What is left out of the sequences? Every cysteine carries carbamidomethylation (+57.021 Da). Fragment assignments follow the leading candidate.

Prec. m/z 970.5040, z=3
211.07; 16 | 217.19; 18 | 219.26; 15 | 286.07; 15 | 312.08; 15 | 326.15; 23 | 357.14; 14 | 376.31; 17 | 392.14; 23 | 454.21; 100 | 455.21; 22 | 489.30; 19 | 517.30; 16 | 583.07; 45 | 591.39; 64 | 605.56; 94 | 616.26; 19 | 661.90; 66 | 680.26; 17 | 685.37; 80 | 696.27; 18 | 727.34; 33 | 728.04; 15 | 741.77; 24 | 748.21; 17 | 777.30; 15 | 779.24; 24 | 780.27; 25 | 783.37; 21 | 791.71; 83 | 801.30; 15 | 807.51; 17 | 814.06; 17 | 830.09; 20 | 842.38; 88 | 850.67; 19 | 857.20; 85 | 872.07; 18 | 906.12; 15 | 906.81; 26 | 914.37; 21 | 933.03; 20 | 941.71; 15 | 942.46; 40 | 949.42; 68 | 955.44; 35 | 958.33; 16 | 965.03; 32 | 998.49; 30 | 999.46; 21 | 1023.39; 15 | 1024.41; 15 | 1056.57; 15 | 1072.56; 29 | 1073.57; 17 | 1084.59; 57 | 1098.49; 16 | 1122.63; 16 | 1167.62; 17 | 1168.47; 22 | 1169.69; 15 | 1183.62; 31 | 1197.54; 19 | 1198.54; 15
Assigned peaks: 357.14: y3 +PIK; 454.21: y4 +P; 583.07: y5 +E; 801.30: y7 +AM[+15.9949]; 914.37: y8 +L; 1098.49: y10 +AL; 1197.54: y11 +V; 958.33: b9; 1072.56: b10 +N; 605.56: b11^2 +H; 661.90: b12^2 +I; 791.71: b14^2 +MQ; 857.20: b15^2 +M; 906.81: b16^2 +V; 998.49: b18^2 +AL; 783.37: y7-H2O; 933.03: b17-H2O^2; 727.34: b13^2 or y19^3; 941.71: y25^3 or b17^2; 455.21: y4 iso1; 1073.57: b10 iso1; 1198.54: y11 iso1
Ranking:
#1 SGALRDMVQNHIMQMVALLAM[+15.9949]EPPIK (99%)
Mods: oxidation on M21; Molecular formula: C125H213N35O36S4; Monoisotopic mass: 2908.4795 Da; Precursor error: +3.7 ppm; Cleavages seen: 12 of 25; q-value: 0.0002; From protein: Glucose-6-phosphate 1-dehydrogenase (zwf, P54547); Residues: 231-256; Species: Bacillus subtilis; Neutral mass: 2908.490 Da

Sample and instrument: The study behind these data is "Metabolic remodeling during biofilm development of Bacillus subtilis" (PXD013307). Organism: Bacillus subtilis subsp. subtilis NCIB 3610 = ATCC 6051 = DSM 10. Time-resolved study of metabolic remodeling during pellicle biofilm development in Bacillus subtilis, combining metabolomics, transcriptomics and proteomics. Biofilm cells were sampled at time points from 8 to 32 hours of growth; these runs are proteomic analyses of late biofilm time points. Conditions of this sample: strain: NCIB 3610; material: pellicle biofilm cells; time: 28 h. The proteins were cleaved with trypsin. The peptide ions were fragmented by HCD. Expect fragment mass errors of up to 0.5 m/z.